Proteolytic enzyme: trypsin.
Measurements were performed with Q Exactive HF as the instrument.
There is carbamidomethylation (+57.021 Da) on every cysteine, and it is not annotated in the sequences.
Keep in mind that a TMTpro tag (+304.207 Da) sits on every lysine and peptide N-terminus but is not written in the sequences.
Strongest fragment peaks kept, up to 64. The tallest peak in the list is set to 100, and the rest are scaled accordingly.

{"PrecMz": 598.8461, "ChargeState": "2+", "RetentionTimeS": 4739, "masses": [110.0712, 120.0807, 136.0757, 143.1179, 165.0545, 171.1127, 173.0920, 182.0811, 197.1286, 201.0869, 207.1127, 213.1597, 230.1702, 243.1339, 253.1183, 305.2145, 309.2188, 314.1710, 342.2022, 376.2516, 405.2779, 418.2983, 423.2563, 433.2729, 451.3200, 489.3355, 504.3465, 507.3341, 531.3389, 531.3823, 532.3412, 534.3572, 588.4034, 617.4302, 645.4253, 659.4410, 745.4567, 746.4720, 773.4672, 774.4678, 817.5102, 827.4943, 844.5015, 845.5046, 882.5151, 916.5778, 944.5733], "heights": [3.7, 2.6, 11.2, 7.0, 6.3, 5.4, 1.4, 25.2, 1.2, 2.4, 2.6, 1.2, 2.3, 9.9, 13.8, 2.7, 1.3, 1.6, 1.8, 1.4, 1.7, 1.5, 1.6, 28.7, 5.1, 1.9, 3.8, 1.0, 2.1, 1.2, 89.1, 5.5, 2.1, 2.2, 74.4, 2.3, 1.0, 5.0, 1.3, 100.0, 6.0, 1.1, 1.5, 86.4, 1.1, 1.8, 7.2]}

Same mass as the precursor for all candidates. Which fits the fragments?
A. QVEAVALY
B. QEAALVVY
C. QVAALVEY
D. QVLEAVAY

Choice D, QVLEAVAY. b and y ion matches: 3 for A, 2 for B, 3 for C and 8 for D.

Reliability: very strong
Annotation:
182.0811  y1
253.1183  y2
433.2729  b1
532.3412  b2
645.4253  b3
774.4678  b4
845.5046  b5
944.5733  b6
827.4943  b5-H2O
405.2779  a1
504.3465  a2
617.4302  a3
746.4720  a4
817.5102  a5
916.5778  a6
143.1179  int AV-CO
171.1127  int AV
173.0920  int EA-CO
201.0869  int EA
213.1597  int VL
243.1339  int LE
314.1710  int LEA
342.2022  int VLE
136.0757  immonium Y
305.2145  tag ion